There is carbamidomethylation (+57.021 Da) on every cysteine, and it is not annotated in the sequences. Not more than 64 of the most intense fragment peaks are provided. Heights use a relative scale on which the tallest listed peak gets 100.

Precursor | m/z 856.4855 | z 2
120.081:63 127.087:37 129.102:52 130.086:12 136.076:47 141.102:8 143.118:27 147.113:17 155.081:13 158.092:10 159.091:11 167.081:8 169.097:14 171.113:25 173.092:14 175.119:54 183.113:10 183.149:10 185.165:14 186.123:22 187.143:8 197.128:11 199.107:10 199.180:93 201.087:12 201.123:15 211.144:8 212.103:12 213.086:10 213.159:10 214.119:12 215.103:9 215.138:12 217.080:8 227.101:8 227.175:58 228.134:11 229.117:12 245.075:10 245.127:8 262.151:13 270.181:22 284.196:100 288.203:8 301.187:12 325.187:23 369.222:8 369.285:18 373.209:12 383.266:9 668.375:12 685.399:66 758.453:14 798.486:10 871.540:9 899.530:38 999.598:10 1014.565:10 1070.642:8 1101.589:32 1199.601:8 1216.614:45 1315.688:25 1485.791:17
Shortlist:
1) LIGLVDSDTLPLNVSR: leaning, 70%
2) LLGLVDSDTLPLNVSR: doubtful, 30%
Fragment matches for the leading candidate:
y1 175.119
y2 262.151
y6 685.399
y7 798.486
y8 899.530
y9 1014.565
y10 1101.589
y11 1216.614
y12 1315.688
y14 1485.791
b2 227.175
b3 284.196
y1-NH3 158.092
y2-NH3 245.127
y6-NH3 668.375
a2 199.180
internal IG-CO 143.118
internal IG 171.113
internal LP-CO 183.149
internal LV-CO 185.165
internal NV-CO 186.123
internal TL-CO 187.143
internal TL-H2O 197.128
internal LP 211.144
internal LV 213.159
internal NV 214.119
internal VD 215.103
internal TL 215.138
internal DT 217.080
internal LN 228.134
internal GLV 270.181
internal PLN 325.187
internal IGLV 383.266

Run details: The digest was prepared with trypsin. Fragmentation was done with HCD.